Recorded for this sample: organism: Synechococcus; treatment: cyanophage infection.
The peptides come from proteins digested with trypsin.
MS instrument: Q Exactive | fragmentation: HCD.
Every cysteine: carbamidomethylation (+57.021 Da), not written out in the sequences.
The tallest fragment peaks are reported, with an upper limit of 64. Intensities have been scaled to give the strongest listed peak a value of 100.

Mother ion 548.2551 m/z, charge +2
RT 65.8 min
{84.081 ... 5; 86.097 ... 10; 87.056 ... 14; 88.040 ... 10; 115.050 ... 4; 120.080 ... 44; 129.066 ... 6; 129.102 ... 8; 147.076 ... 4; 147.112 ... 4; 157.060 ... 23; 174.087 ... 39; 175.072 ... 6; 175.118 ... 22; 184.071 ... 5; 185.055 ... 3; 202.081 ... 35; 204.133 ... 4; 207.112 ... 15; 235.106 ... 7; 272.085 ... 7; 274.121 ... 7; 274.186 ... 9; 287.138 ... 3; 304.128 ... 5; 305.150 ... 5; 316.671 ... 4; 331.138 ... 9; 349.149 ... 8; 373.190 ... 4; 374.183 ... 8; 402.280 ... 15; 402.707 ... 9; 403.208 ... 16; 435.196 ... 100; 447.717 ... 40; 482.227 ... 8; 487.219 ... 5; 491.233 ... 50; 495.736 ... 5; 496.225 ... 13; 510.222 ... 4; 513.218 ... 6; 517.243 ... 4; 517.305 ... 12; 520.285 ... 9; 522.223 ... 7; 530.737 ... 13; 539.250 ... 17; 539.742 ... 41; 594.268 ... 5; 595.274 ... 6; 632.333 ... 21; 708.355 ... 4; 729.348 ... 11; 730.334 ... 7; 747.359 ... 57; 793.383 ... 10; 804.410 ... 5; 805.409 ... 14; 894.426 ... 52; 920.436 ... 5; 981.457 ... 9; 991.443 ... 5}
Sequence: NSFDDDKVR
Probability: 0.99
PTMs: none
Precursor mass error: -3.3 ppm
Matched intensity: 63%
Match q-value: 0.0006
Peptide ends: one end was not made by the enzyme
Stretches of unproven order: none
Marked peaks: Imm-K-NH3 at 84.081, a1 at 87.056, Imm-D at 88.040, Imm-F at 120.080, a2 at 174.087, y1 at 175.118, b2-H2O at 184.071, b2-NH3 at 185.055, b2 at 202.081, int(SF-CO) at 207.112, int(SF) at 235.106, y2 at 274.186, y5++ at 316.671, b3-H2O at 331.138, b3 at 349.149, y6++ at 374.183, y3 at 402.280, y7++ at 447.717, y8-H2O++ at 482.227, y8++ at 491.233, y4 at 517.305, prec-H2O++ at 539.250, prec-NH3++ at 539.742, y5 at 632.333, y6-H2O at 729.348, y6-NH3 at 730.334, y6 at 747.359, y7 at 894.426, y8 at 981.457